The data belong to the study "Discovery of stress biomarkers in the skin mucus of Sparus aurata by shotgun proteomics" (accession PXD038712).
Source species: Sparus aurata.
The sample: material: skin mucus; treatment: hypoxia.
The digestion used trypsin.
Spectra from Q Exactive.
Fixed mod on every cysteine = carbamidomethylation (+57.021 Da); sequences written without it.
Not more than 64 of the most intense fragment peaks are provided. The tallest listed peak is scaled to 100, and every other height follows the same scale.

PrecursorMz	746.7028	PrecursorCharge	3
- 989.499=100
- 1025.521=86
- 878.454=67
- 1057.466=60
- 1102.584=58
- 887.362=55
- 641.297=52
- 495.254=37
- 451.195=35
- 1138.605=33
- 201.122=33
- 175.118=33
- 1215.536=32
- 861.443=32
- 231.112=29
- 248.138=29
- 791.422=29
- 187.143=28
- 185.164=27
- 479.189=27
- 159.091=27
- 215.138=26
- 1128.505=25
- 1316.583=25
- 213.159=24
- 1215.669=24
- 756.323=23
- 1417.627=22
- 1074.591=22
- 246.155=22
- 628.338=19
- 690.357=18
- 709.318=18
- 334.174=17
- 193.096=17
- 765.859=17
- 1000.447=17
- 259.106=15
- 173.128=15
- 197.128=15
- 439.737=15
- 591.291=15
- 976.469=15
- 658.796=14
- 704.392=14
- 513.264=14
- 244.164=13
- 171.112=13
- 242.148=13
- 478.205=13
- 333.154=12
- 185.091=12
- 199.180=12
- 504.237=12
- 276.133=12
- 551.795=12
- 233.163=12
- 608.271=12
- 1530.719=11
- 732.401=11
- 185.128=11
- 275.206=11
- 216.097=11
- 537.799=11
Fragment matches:
y1 175.118
y2 246.155
y4 504.237
y5 641.297
y6 756.323
y7 887.362
y8 1000.447
y9 1057.466
y10 1128.505
y11 1215.536
y11²⁺ 608.271
y12 1316.583
y12²⁺ 658.796
y13 1417.627
y13²⁺ 709.318
y14 1530.719
y14²⁺ 765.859
b2 276.133
b3 333.154
b2-NH3 259.106
b4-H2O 478.205
b4-NH3 479.189
b5-H2O 591.291
b6-H2O 690.357
a2 248.138
int SAG 216.097
int AGI 242.148
int GYI 334.174
Best candidate: QFGYIVLTTSAGIMDHEEAR (prob. 99%)
Mods: none | Monoisotopic mass: 2237.0787 Da | Mass error: +3.5 ppm | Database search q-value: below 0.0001 | Protein: Small ribosomal subunit protein uS8 (RPS15A, A0A671U874) | Measured neutral mass: 2237.087 Da | Order not shown by the fragments: Q1-F2, Y4-V6